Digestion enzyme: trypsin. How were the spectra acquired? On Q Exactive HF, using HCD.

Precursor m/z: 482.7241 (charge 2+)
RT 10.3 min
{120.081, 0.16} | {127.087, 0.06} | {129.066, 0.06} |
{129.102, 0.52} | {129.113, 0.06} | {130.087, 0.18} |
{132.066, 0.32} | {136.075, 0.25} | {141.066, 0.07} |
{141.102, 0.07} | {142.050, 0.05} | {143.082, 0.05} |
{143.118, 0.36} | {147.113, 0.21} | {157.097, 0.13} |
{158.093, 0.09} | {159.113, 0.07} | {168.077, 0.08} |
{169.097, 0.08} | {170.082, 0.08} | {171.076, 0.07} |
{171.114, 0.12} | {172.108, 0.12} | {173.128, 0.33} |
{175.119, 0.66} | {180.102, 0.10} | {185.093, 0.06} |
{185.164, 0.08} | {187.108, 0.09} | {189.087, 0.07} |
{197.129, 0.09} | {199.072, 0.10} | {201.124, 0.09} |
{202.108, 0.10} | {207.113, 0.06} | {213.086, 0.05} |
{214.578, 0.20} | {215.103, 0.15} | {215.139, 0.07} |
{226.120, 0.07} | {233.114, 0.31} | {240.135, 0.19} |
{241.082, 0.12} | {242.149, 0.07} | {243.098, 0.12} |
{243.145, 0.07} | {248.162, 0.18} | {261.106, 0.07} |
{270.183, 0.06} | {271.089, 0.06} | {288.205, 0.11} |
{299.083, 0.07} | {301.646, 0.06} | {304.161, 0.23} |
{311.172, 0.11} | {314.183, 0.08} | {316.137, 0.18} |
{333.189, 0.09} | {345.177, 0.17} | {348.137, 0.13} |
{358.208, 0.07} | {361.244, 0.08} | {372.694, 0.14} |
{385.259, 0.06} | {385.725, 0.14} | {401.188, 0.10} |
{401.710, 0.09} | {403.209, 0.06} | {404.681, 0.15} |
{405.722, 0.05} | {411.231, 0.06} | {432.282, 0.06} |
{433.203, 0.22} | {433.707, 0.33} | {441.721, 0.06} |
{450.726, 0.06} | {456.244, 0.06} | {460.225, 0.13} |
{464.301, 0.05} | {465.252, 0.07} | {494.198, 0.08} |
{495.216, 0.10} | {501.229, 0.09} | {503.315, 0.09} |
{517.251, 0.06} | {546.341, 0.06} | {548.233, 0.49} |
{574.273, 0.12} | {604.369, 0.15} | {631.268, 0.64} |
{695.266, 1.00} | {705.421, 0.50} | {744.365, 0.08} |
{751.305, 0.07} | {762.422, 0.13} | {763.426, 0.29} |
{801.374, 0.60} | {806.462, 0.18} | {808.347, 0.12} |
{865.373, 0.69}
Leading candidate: VGIM(ox)DEER, probability 99%
Precursor mass error: +0.5 ppm | Matched intensity: 38% | Bond coverage: 7 of 7 | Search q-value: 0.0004 | Order not fixed by the main ion series: none
Identified fragments:
  175.119 y1 +R
  304.161 y2 +E
  433.203 y3 +E
  548.233 y4 +D
  695.266 y5 +M(ox)
  348.137 y5 2+
  808.347 y6 +I
  404.681 y6 2+
  865.373 y7 +G
  157.097 b2 +VG
  270.183 b3 +I
  158.093 y1-NH3
  631.268 y5-CH4SO
  316.137 y5-CH4SO 2+
  801.374 y7-CH4SO
  129.102 a2
  450.726 prec-CH4SO 2+
  129.113 imm. R